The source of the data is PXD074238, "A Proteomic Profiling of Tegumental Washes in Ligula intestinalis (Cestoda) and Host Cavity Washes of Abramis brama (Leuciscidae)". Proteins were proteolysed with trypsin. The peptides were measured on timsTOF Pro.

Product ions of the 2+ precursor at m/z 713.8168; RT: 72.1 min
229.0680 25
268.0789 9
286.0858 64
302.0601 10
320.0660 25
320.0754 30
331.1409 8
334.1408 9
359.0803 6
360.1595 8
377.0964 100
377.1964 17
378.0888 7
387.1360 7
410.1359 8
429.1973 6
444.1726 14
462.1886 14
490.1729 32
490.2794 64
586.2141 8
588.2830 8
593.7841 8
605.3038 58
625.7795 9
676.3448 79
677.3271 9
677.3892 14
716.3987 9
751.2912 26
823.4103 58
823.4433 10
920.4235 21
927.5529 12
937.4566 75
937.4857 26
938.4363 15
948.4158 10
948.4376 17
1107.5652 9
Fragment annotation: b2-H2O 302.0601, b2 320.0754, int(C[Carbamidomethyl]GL) 331.1409, int(FAD) 334.1408, b3-H2O 359.0803, int(DLM) 360.1595, b3 377.0964, y3 377.1964, b4 490.1729, y4 490.2794, b5-H2O 586.2141, y5-NH3 588.2830, y5 605.3038, y11-NH3^2 625.7795, y6 676.3448, b6 751.2912, y7 823.4103, y8-NH3 920.4235, y8 937.4566, y10 1107.5652
Peptide candidates:
  [Formyl]-MC[Carbamidomethyl]GLNFADLMAR, 90%
Modified residues: formylation on the N-terminus and carbamidomethylation on C2
Chemical formula: C59H95N17O18S3
Theoretical neutral mass: 1425.6203 Da
Error: -0.9 ppm
Bond coverage: 8 of 11
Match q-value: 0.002